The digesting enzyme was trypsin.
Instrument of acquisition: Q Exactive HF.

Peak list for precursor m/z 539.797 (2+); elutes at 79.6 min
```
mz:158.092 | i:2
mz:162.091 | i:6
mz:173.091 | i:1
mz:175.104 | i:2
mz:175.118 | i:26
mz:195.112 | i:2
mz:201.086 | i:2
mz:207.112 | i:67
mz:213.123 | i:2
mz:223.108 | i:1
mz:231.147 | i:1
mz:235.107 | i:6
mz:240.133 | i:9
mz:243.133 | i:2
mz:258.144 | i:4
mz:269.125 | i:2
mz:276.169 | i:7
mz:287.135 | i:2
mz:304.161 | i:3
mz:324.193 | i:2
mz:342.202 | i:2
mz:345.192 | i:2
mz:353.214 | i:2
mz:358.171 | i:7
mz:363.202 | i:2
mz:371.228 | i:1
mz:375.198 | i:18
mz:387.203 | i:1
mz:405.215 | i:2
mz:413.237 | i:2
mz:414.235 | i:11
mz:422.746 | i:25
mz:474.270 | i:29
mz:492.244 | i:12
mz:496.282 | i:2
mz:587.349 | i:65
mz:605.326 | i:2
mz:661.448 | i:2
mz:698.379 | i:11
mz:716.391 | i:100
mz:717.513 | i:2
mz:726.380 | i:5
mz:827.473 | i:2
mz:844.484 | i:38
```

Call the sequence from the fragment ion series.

Precursor (2+) at m/z 539.797: neutral mass 1077.579 Da.

y series, read from the C-terminus, beginning at water plus a proton (19.018):
y1 175.118: +156.100 = R
y2 304.161: +129.043 = E
y3 375.198: +71.037 = A
y4 474.270: +99.072 = V
y5 587.349: +113.079 = L/I
y6 716.391: +129.042 = E
y7 844.484: +128.093 = K
From the end of the y ladder to the whole peptide (MH+): 234.10 = a gap, perhaps A + Y, or F + S, or H + P

Series: b; read from: N-terminus; start: a proton (1.007):
b2 235.107: +234.100 = a gap, perhaps A + Y, or F + S, or H + P
b3 363.202: +128.095 = K
b4 492.244: +129.042 = E
b5 605.326: +113.082 = L/I

These steps get as far as {234.100}KELVAER, leaving the gaps open. Leu and Ile weigh the same, so both are written L.

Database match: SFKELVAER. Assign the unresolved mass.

234.100 = SF (calculated 234.100)
The whole peptide comes to 1077.582 Da, against 1077.579 measured.

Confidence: high
Fragment ions: 175.118 = y1, 304.161 = y2, 375.198 = y3, 474.270 = y4, 587.349 = y5, 716.391 = y6, 844.484 = y7, 422.746 = y7²⁺, 496.282 = y8²⁺, 235.107 = b2, 363.202 = b3, 492.244 = b4, 605.326 = b5, 158.092 = y1-NH3, 287.135 = y2-NH3, 358.171 = y3-NH3, 698.379 = y6-H2O, 414.235 = y7-NH3²⁺, 345.192 = b3-H2O, 207.112 = a2, 173.091 = AE-CO internal, 201.086 = AE internal, 240.133 = KE-H2O internal, 243.133 = EL internal, 258.144 = KE internal, 276.169 = FK internal, 324.193 = ELV-H2O internal, 342.202 = ELV internal, 371.228 = KEL internal, 387.203 = FKE-H2O internal, 405.215 = FKE internal, 413.237 = ELVA internal